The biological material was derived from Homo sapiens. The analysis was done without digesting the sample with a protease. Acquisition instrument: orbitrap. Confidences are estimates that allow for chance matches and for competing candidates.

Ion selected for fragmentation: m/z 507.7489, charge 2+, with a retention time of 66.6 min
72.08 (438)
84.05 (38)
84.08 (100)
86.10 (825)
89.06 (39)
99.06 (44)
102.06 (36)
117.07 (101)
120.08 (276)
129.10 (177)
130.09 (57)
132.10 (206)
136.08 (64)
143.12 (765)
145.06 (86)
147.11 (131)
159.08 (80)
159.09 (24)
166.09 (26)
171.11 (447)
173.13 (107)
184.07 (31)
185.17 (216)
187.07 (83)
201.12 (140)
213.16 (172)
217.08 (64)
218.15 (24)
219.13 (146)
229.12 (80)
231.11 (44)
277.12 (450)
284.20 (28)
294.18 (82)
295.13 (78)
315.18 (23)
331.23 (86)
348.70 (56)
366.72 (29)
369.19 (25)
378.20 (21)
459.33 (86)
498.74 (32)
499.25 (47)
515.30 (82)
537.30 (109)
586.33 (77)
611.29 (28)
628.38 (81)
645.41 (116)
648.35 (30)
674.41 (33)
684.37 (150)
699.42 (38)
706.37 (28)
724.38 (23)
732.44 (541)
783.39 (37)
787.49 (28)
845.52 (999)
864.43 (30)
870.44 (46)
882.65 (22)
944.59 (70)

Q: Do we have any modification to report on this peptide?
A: No reportable modification.

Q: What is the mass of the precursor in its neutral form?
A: From (m/z − 1.00728) × 2 we get 1013.483 Da.

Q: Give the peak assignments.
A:
147.11 y1
294.18 y2
537.30 y5
684.37 y6
870.44 y8
145.06 b2
129.10 y1-H2O
130.09 y1-NH3
184.07 b3-H2O
117.07 a2
498.74 precursor-H2O(2+)
72.08 Imm-V
84.05 Imm-E-H2O
84.08 Imm-K-NH3
102.06 Imm-E
120.08 Imm-F

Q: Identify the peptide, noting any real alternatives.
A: GSGEFGSVFK
Confidence in the match: confident, 99%

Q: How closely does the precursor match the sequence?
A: Referenced to the computed m/z of 507.7482, the error is +1.4 ppm.

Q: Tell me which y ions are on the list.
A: y1, y2, y5, y6 and y8.